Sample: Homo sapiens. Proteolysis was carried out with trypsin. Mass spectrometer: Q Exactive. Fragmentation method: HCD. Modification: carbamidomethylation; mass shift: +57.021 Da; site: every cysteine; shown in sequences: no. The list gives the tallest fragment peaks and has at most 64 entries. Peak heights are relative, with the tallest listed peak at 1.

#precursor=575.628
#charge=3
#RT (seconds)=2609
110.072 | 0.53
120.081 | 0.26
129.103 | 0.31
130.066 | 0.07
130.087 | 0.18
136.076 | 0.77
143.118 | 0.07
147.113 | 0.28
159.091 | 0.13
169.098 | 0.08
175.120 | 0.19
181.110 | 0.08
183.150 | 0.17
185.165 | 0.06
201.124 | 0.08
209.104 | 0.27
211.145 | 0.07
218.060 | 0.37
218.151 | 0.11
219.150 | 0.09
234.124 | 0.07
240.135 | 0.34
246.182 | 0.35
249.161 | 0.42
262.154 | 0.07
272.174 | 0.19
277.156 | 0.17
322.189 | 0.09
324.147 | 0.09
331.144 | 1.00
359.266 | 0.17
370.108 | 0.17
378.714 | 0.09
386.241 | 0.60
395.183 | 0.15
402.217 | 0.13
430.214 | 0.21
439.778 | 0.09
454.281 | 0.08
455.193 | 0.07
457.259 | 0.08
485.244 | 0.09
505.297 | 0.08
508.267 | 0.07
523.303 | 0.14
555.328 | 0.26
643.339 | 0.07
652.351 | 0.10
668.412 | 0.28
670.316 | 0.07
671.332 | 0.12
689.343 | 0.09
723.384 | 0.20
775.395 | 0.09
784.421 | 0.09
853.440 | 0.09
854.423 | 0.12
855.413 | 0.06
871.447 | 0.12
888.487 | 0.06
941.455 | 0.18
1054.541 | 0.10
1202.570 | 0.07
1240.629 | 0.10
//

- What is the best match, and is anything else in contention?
  YLAHWLSMAQ[+0.9840]HPAAK (near certain)

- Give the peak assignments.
  imm(Y) at 136.076, y4+ at 386.241, imm(H) at 110.072, a2+ at 249.161, internal PAA at 240.135, y1-H2O+ at 129.103, y1+ at 147.113, internal AH at 209.104, y7+ at 723.384, y9+ at 941.455, y1-NH3+ at 130.087, b2+ at 277.156, internal AHW at 395.183, y5+ at 523.303, imm(W) at 159.091, y8+ at 854.423, b5+ at 671.332, b7+ at 871.447, y2+ at 218.151, y10+ at 1054.541, y11+ at 1240.629, internal HW at 324.147, b7-H2O+ at 853.440, b6+ at 784.421, internal LAH at 322.189, y12++ at 689.343, internal PA at 169.098, y2-NH3+ at 201.124, internal AH-CO at 181.110, y5++ at 262.154, b4-H2O++ at 234.124, b10+ at 1202.570, a5+ at 643.339, internal LAHW at 508.267, b11++ at 670.316

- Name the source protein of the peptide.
  Phosphoenolpyruvate carboxykinase, cytosolic [GTP] (PCK1, P35558), residues 493 to 507.

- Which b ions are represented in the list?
  b2, b5, b6, b7, b10 and b11.